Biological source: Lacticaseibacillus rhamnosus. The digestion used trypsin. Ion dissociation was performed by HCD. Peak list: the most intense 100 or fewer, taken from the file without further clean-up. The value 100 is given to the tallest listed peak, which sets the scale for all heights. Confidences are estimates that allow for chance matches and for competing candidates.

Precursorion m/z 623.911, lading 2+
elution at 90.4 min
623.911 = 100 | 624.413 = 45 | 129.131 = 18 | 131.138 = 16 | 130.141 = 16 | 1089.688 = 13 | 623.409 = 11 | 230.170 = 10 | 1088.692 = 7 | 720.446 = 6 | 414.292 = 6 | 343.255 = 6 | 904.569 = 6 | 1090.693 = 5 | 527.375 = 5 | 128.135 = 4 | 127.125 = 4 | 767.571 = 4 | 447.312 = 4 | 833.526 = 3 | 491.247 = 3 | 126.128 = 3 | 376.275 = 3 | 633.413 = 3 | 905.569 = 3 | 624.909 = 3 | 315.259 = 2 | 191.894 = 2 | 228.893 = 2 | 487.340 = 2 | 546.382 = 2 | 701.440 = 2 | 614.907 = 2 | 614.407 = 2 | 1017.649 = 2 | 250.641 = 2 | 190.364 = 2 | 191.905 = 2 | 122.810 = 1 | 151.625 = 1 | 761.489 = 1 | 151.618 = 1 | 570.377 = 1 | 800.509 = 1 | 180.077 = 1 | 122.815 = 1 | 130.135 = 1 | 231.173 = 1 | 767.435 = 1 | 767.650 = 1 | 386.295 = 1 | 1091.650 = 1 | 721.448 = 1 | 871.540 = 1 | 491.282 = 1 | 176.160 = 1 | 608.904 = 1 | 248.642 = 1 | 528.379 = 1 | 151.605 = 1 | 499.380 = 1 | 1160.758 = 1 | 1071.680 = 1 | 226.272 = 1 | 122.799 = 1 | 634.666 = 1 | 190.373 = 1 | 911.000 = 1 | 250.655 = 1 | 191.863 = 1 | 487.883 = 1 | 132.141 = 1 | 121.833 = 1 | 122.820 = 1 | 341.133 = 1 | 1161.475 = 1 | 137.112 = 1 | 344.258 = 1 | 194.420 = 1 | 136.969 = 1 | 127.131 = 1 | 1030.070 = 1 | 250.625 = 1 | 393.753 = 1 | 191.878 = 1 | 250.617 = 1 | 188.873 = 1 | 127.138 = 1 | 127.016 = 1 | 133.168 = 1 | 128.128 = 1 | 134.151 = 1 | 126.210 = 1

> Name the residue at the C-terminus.
K (lysine).

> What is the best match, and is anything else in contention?
(+229.16)-LAISSVAK(+229.16)
Match confidence: high, 99%

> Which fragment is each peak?
tag reporter (126.128), tag reporter (127.125), tag reporter (127.131), tag reporter (127.138), tag reporter (128.128), tag reporter (128.135), tag reporter (129.131), tag reporter (130.135), tag reporter (130.141), tag reporter (131.138), tag reporter+i (132.141), cleaved tag (230.170), cleaved tag+i (231.173), a(1) (315.259), b(1) (343.255), b(1)+i (344.258), y(1) (376.275), a(2) (386.295), b(2) (414.292), y(2) (447.312), a(3) (499.380), b(3) (527.375), b(3)+i (528.379), y(3) (546.382), b(4) (614.407), prec-18^2 (614.907), prec^2 (623.911), prec^2+i (624.413), y(4) (633.413), b(5) (701.440), y(5) (720.446), y(5)+i (721.448), b(6) (800.509), y(6) (833.526), b(7) (871.540), y(7) (904.569), y(7)+i (905.569)